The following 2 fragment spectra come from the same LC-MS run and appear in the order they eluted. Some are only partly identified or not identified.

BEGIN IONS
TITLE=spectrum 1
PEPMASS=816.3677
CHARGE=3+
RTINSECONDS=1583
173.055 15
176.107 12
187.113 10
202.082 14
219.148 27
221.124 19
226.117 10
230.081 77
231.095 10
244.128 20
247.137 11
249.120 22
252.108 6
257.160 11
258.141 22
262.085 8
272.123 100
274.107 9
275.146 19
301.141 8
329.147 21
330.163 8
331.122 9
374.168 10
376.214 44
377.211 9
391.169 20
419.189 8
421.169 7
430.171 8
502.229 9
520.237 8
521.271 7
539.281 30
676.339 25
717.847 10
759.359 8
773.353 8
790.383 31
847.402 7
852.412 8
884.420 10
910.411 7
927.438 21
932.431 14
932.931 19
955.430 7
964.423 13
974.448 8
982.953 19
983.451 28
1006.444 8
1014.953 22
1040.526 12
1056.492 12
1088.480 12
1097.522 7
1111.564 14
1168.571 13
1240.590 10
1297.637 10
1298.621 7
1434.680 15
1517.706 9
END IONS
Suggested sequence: GDVFTC(+57.02)SVM(+15.99)H(+57.02)EALHNHYTQK (40%); alternatively GDVFTC(+57.02)SVM(+15.99)HE(+57.02)ALHNHYTQK (35%)
The doubt is over which residue is modified.
Identified fragments for the first candidate: 173.055 b2 | 244.128 a3 | 249.120 int(FT) | 252.108 int(HN) | 257.160 y2-H2O | 258.141 y2-NH3 | 262.085 int(TC(+57.02)) | 272.123 b3 | 330.163 y5-NH3^2+ | 376.214 y3 | 419.189 b4 | 502.229 b5-H2O | 520.237 b5 | 521.271 y4-H2O | 539.281 y4 | 676.339 y5 | 717.847 y11^2+ | 773.353 y6-NH3 | 790.383 y6 | 852.412 y14-CH4SO^2+ | 884.420 y14^2+ | 910.411 y7-NH3 | 927.438 y7 | 932.431 y15-CH4SO^2+ | 932.931 y15-CH4SO^2+ 13C | 955.430 y15-H2O^2+ | 964.423 y15^2+ | 982.953 y16-CH4SO^2+ | 983.451 y16-CH4SO^2+ 13C | 1006.444 y16-NH3^2+ | 1014.953 y16^2+ | 1040.526 y8 | 1088.480 y17^2+ | 1111.564 y9 | 1240.590 y10 | 1434.680 y11

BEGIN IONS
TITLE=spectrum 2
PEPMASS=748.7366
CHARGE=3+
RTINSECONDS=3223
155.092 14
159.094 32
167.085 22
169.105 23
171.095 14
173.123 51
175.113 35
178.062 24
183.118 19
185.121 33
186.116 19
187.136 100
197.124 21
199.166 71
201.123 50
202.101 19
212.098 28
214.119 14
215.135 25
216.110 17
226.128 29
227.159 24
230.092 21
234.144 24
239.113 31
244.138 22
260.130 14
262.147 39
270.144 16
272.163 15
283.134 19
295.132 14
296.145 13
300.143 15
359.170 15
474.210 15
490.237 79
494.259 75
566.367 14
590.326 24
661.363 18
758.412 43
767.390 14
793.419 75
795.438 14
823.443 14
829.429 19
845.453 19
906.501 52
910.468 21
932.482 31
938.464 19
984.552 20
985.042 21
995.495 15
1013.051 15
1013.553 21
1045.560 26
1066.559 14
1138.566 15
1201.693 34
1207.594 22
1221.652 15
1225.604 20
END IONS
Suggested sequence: LSSSIVHE(+57.02)IDSILGNKPYSK (40%); alternatively LSSSIVH(+57.02)EIDSILGNKPYSK (35%)
The doubt is over which residue is modified.
Identified fragments for the first candidate: 201.123 b2 | 234.144 y2 | 270.144 b3-H2O | 494.259 y4 | 793.419 y7 | 829.429 y14^2+ | 906.501 y8 | 910.468 b8 | 1138.566 b10 | 1207.594 b11-H2O | 1221.652 y11 | 1225.604 b11

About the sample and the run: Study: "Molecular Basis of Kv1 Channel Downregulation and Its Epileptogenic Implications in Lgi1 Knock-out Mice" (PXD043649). Taxon: Mus musculus. Conditions of this sample: extract: anti-Kv1.2 immunoprecipitate (CHAPS-solubilised). Proteins were proteolysed with trypsin. Acquisition instrument: Q Exactive.